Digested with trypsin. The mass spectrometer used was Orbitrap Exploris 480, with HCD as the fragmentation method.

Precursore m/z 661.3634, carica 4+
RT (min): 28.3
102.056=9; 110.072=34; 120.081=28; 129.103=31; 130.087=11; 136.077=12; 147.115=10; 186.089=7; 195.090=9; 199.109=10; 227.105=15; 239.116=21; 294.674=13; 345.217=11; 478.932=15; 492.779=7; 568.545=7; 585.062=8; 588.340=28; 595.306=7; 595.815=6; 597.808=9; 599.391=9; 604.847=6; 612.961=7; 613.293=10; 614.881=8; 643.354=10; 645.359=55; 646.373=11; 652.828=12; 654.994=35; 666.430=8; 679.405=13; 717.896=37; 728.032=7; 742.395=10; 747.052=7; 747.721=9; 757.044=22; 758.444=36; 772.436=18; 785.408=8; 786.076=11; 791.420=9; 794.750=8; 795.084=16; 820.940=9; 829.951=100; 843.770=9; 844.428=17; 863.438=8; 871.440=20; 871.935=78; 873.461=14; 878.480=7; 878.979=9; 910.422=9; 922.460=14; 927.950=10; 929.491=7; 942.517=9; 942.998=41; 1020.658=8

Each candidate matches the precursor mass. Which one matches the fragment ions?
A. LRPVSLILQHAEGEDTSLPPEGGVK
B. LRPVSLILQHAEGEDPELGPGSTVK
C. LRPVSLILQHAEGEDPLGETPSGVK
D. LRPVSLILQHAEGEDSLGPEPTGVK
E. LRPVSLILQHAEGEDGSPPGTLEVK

Answer: B
Matching the b and y ions to the spectrum gives 9 for A, 15 for B, 12 for C, 11 for D and 10 for E.

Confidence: high, 99%
Ions assigned: 102.056: E immonium, 110.072: H immonium, 129.103: y1-H2O, 130.087: y1-NH3, 147.115: y1, 294.674: y6(2+), 492.779: y10(2+), 588.340: y6, 614.881: b11(2+), 645.359: y7, 666.430: b6, 679.405: b12(2+), 758.444: y8, 772.436: b14(2+), 820.940: b15-H2O(2+), 829.951: b15(2+), 843.770: y24(3+), 878.480: b16(2+), 878.979: b16(2+)+i, 942.998: b17(2+), 1020.658: b9